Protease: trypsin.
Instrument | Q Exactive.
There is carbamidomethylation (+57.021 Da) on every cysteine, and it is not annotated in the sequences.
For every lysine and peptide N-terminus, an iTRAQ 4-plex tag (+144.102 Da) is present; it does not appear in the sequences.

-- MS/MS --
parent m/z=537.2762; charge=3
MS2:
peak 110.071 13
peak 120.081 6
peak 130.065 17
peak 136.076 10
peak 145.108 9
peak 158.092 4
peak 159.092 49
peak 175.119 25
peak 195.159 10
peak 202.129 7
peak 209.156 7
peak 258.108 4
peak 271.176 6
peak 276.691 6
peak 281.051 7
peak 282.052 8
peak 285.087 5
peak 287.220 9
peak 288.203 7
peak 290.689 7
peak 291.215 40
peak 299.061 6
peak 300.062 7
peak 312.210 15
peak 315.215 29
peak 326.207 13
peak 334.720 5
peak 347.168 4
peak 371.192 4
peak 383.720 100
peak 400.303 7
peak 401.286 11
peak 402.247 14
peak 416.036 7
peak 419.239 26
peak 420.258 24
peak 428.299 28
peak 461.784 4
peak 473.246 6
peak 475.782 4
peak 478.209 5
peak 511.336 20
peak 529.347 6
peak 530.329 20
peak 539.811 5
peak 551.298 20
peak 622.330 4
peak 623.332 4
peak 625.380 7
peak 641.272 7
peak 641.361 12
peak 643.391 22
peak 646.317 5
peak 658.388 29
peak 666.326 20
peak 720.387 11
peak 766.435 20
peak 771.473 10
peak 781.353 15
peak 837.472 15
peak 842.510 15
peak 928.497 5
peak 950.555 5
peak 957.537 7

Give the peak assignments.
| m/z | ion |
|---|---|
| 159.092 | immonium W |
| 291.215 | y1+ |
| 315.215 | b2+ |
| 428.299 | b3+ |
| 420.258 | y2+ |
| 643.391 | b5+ |
| 551.298 | y3+ |
| 666.326 | y4+ |
| 511.336 | b4-H2O+ |
| 781.353 | y5+ |
| 402.247 | y2-H2O+ |
| 145.108 | cleaved tag |
| 287.220 | a2+ |
| 625.380 | b5-H2O+ |
| 400.303 | a3+ |
| 202.129 | b1+ |
| 529.347 | b4+ |

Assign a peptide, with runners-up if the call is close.
GIITNWDDMEK - high